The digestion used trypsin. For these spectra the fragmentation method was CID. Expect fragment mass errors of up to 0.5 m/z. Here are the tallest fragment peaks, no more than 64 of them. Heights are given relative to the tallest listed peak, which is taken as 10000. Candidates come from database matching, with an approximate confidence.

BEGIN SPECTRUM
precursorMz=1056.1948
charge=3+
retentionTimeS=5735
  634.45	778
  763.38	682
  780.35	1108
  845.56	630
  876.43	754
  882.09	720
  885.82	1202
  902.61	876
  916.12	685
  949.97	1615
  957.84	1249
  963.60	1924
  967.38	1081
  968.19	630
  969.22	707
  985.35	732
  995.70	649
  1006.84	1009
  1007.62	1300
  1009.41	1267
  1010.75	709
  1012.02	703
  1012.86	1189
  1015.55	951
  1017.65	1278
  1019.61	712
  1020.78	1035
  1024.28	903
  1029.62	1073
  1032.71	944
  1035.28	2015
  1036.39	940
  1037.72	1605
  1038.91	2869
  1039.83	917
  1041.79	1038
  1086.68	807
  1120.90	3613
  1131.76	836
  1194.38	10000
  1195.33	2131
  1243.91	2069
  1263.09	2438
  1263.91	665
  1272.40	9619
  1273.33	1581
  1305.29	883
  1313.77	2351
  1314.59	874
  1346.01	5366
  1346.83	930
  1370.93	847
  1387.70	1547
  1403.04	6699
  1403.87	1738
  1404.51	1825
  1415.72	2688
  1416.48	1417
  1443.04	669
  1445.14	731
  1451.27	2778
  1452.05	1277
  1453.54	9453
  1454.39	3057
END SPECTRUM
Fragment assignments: y21^2 (1194.38); y23^2 (1272.40); y26^2 (1453.54); y25^2 (1403.04); y24^2 (1346.01); y20^2 (1120.90); b26-18^2 (1451.27); y22^2 (1243.91); y17^2 (949.97); b9-17 (1009.41); y16^2 (885.82); b7 (780.35); y18^2 (1006.84); y9 (1086.68); y5 (634.45); y16-18^2 (876.43); y26^3 (969.22); b7-17 (763.38)
Candidates:
#1 NFTNFGVFVELEEGVDGLIHISDLSWTK (90%)
PTMs: none | Precursor error: -1.0 ppm | Intensity explained: 51% | Cleavages seen: 12 of 27 | Order not shown by the fragments: N1-F2, V9-E10, E13-I19, H20-D23, L24-K28